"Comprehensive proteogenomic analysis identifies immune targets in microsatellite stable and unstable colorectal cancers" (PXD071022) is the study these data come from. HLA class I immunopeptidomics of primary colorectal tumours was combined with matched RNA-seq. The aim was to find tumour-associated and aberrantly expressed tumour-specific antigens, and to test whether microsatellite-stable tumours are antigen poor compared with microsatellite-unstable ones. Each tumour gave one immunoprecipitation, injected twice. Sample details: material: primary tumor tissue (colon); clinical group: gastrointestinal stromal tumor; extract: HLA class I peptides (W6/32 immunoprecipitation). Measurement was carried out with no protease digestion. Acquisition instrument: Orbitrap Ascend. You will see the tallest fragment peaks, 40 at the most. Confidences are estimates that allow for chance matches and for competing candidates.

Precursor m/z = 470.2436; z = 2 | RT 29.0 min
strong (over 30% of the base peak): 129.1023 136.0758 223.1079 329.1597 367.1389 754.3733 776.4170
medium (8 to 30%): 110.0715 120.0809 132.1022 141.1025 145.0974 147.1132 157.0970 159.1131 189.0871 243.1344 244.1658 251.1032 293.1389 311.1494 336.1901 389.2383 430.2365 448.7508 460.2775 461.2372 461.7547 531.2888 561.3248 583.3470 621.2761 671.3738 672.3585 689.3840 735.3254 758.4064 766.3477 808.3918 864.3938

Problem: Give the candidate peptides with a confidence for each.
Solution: {"YSQTAKEL": "confident"}

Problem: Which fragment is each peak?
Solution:
132.1022  y1
136.0758  Imm-Y
223.1079  a2
243.1344  y2-H2O
251.1032  b2
336.1901  y6-H2O^2
389.2383  y3
460.2775  y4
461.2372  p-H2O^2
561.3248  y5
671.3738  y6-H2O
672.3585  y6-NH3
689.3840  y6
758.4064  y7-H2O
776.4170  y7
808.3918  b7

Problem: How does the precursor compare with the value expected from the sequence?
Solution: The error is +1.8 ppm, given a calculated m/z of 470.2427.

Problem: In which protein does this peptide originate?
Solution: Protein O-mannosyl-transferase TMTC3 (TMTC3, Q6ZXV5), residues 713 to 720.

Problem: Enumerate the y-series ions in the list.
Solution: y1, y3, y4, y5, y6 and y7.